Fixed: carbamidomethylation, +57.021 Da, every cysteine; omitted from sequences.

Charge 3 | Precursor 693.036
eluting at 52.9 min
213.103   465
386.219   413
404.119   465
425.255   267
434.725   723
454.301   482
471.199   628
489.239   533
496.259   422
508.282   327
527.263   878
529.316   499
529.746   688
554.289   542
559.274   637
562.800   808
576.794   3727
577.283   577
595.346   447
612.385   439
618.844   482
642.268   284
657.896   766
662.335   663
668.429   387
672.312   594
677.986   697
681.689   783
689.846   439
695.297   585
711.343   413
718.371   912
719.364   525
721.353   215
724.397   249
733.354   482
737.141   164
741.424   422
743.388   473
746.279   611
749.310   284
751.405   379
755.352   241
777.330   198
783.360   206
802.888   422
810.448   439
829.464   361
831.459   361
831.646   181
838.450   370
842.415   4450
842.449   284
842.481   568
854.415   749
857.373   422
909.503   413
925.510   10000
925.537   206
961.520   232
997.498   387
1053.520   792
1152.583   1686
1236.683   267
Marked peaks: 386.22 (y3) | 612.39 (y5) | 741.42 (y6) | 925.51 (y8) | 854.42 (y15^2) | 595.35 (b6) | 842.42 (b8) | 1053.52 (b10) | 527.26 (b10^2) | 1152.58 (b11) | 576.79 (b11^2) | 733.35 (b14^2) | 724.40 (y6-NH3) | 810.45 (y7-H2O) | 689.85 (y12-NH3^2) | 471.20 (int. CPNV)
Likeliest peptide: GIAKPQSCPNVPSEILNPR 0.90
Modifications: only the fixed ones
Monoisotopic mass: 2076.0786 Da
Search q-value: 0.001
Species: Flavobacterium johnsoniae
Precursor neutral mass: 2076.086 Da
Cleavage: one end was not made by the enzyme
Stretches of unproven order: G1-K4, P5-Q6, S7-C8, P9-N10, P12-S13, N17-R19

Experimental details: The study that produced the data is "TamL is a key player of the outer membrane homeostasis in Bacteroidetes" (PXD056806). Source organism: Flavobacterium johnsoniae. Sample details: medium: CYE medium. Proteins were subjected to digestion with trypsin. Instrument | timsTOF Pro.